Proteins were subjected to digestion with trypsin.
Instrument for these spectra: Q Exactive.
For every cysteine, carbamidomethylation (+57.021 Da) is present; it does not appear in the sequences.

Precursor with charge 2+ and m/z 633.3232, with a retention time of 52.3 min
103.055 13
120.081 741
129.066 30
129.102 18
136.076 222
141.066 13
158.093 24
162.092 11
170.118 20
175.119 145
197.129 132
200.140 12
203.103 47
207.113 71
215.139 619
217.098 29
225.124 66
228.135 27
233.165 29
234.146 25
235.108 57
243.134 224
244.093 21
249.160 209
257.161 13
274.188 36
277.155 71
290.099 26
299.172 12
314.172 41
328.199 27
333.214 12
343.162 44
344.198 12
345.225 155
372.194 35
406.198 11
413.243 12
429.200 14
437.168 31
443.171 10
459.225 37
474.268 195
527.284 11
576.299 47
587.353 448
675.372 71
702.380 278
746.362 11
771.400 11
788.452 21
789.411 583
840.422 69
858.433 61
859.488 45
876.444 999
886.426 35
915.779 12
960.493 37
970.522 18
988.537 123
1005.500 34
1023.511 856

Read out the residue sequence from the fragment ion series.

The neutral mass of the precursor (m/z 633.3232, 2+) is 1264.632 Da.

Stepping through the y ions from the C-terminus, beginning from water plus a proton (19.018):
y1 175.119: +156.101 = R
y2 274.188: +99.069 = V
y3 345.225: +71.037 = A
y4 474.268: +129.043 = E
y5 587.353: +113.085 = L/I
y6 702.380: +115.027 = D
y7 789.411: +87.031 = S
y8 876.444: +87.033 = S
y9 1023.511: +147.067 = F
Subtracting the last y ion from MH+: 242.13 = perhaps E + L/I, or K + N (order unknown)

That gives {242.13}FSSDLEAVR; these steps do not settle the rest. Read L as L or I.

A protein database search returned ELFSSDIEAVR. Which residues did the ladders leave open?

- EL: calculated 242.127, observed 242.13
The peptide's calculated mass is 1264.630 Da.

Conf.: high, 99%
Fragment assignments:
m/z 120.081: Imm-F
m/z 158.093: y1-NH3
m/z 175.119: y1
m/z 207.113: int(FS-CO)
m/z 215.139: a2
m/z 217.098: int(FS-H2O)
m/z 225.124: b2-H2O
m/z 235.108: int(FS)
m/z 243.134: b2
m/z 257.161: y2-NH3
m/z 274.188: y2
m/z 290.099: int(SSD)
m/z 314.172: int(IEA)
m/z 328.199: y3-NH3
m/z 345.225: y3
m/z 372.194: b3-H2O
m/z 413.243: int(IEAV)
m/z 429.200: int(DIEA)
m/z 437.168: int(FSSD)
m/z 459.225: b4-H2O
m/z 474.268: y4
m/z 587.353: y5
m/z 702.380: y6
m/z 771.400: y7-H2O
m/z 789.411: y7
m/z 858.433: y8-H2O
m/z 876.444: y8
m/z 1005.500: y9-H2O
m/z 1023.511: y9
Probably mixed in: YLEAIVNEVSK (2+), giving y2 234.146, b2 277.155, y3 333.214, b3 406.198, y5 576.299, y6 675.372, y7 788.452, y8 859.488, y9 988.537